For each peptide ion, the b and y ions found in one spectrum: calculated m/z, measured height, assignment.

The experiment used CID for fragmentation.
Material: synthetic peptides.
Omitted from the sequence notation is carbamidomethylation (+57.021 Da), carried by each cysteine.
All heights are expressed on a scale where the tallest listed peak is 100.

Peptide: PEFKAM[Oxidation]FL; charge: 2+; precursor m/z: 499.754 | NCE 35
227.103 33 b2
279.170 19 y2
360.673 3 b6(2+)
374.171 11 b3
386.707 1 y6(2+)
426.206 5 y3
434.207 91 b7(2+)
451.228 2 y7(2+)
573.303 3 b5
625.338 11 y5
720.339 22 b6
772.406 100 y6
867.407 7 b7
901.449 24 y7

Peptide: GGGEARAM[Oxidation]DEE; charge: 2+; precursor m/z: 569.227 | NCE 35
277.103 12 y2
301.114 9 b4
372.151 12 b5
373.666 12 b8(2+)
392.130 26 y3
419.174 3 y7(2+)
431.180 15 b9(2+)
495.701 100 b10(2+)
512.206 44 y9(2+)
528.253 65 b6
539.165 26 y4
540.717 9 y10(2+)
599.290 26 b7
610.202 24 y5
746.325 88 b8
766.304 24 y6
837.341 29 y7
861.352 26 b9
990.395 41 b10

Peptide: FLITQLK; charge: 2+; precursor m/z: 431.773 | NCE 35
260.197 2 y2
261.160 44 b2
301.697 2 y5(2+)
374.244 8 b3
388.255 3 y3
489.303 20 y4
602.387 100 y5
603.350 26 b5
715.471 4 y6
716.434 3 b6

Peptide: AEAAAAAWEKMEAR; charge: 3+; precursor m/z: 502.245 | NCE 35
201.087 9 b2
272.124 3 b3
343.161 2 b4
414.198 1 b5
475.232 1 y7(2+)
485.235 1 b6
510.750 2 y8(2+)
546.269 4 y9(2+)
581.787 14 y10(2+)
617.306 9 y11(2+)
652.824 100 y12(2+)
717.346 2 y13(2+)

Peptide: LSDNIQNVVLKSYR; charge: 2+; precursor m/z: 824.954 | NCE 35
338.182 9 y2
425.214 65 y3
430.193 12 b4
543.277 16 b5
553.309 48 y4
610.362 8 y10(2+)
656.367 2 b12(2+)
666.393 64 y5
667.383 74 y11(2+)
671.336 5 b6
724.896 37 y12(2+)
737.899 5 b13(2+)
765.462 84 y6
768.412 34 y13(2+)
785.379 5 b7
864.530 31 y7
884.447 12 b8
978.573 67 y8
983.516 12 b9
1096.600 10 b10
1106.632 100 y9
1219.716 10 y10
1224.695 4 b11
1311.727 5 b12
1333.759 1 y11
1448.786 1 y12
1474.790 3 b13

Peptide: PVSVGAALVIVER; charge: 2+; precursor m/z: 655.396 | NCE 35
197.128 8 b2
284.160 11 b3
304.162 9 y2
364.737 22 y6(2+)
383.229 12 b4
403.230 21 y3
440.250 4 b5
464.285 1 y9(2+)
511.287 16 b6
513.819 3 y10(2+)
516.314 35 y4
557.335 6 y11(2+)
582.325 23 b7
606.869 5 y12(2+)
615.382 44 y5
695.409 13 b8
728.466 41 y6
794.477 23 b9
799.504 49 y7
870.541 31 y8
907.561 12 b10
927.562 100 y9
1006.630 7 b11
1026.631 26 y10
1113.663 87 y11
1135.672 3 b12
1212.731 3 y12

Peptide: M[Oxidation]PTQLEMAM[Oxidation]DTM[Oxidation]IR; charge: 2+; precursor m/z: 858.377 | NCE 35
288.203 10 y2
346.143 5 b3
435.238 15 y3
474.202 10 b4
536.286 50 y4
587.286 30 b5
621.780 10 y10(2+)
651.313 35 y5
716.328 30 b6
736.333 30 y12(2+)
784.859 20 y13(2+)
798.348 60 y6
847.369 15 b7
869.386 55 y7
918.406 20 b8
1000.426 90 y8
1065.441 40 b9
1129.469 100 y9
1180.468 35 b10
1242.553 60 y10
1281.516 5 b11
1370.611 25 y11
1428.551 5 b12
1471.659 10 y12
1541.635 15 b13

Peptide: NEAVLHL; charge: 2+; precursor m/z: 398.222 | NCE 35
132.102 3 y1
244.093 50 b2
269.161 6 y2
276.679 1 y5(2+)
315.130 16 b3
332.674 9 b6(2+)
341.200 7 y6(2+)
382.245 26 y3
414.198 9 b4
481.313 22 y4
527.282 2 b5
552.350 100 y5
664.341 4 b6
681.393 2 y6

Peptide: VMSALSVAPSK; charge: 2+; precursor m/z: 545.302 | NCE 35
231.116 24 b2
234.145 2 y2
318.148 7 b3
331.198 48 y3
389.185 8 b4
402.235 44 y4
430.248 5 y9(2+)
495.768 6 y10(2+)
501.303 22 y5
502.269 32 b5
588.335 55 y6
589.301 20 b6
688.370 12 b7
701.419 28 y7
759.407 19 b8
772.456 11 y8
859.488 100 y9
943.492 5 b10
990.529 3 y10

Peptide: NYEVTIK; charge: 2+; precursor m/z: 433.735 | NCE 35
147.113 3 y1
260.197 2 y2
278.114 32 b2
361.245 8 y3
376.713 9 y6(2+)
407.156 5 b3
460.313 14 y4
506.225 3 b4
589.356 100 y5
720.356 1 b6
752.419 6 y6

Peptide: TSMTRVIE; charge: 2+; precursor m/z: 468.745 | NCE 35
148.060 29 y1
189.087 25 b2
261.145 31 y2
320.127 3 b3
338.676 11 b6(2+)
360.213 4 y3
374.705 25 y6(2+)
395.218 43 b7(2+)
418.221 20 y7(2+)
421.175 5 b4
516.314 9 y4
577.276 11 b5
617.362 35 y5
676.345 55 b6
748.402 72 y6
789.429 100 b7
835.434 4 y7

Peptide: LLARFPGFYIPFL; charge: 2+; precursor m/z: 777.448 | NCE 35
279.170 3 y2
376.223 50 y3
489.307 7 y4
533.298 7 b9(2+)
589.840 5 b10(2+)
601.382 5 b5
638.366 8 b11(2+)
652.370 4 y5
664.364 27 y11(2+)
698.435 3 b6
711.900 27 b12(2+)
720.906 4 y12(2+)
755.456 7 b7
799.439 2 y6
902.525 5 b8
953.513 6 y8
1065.588 9 b9
1178.672 100 b10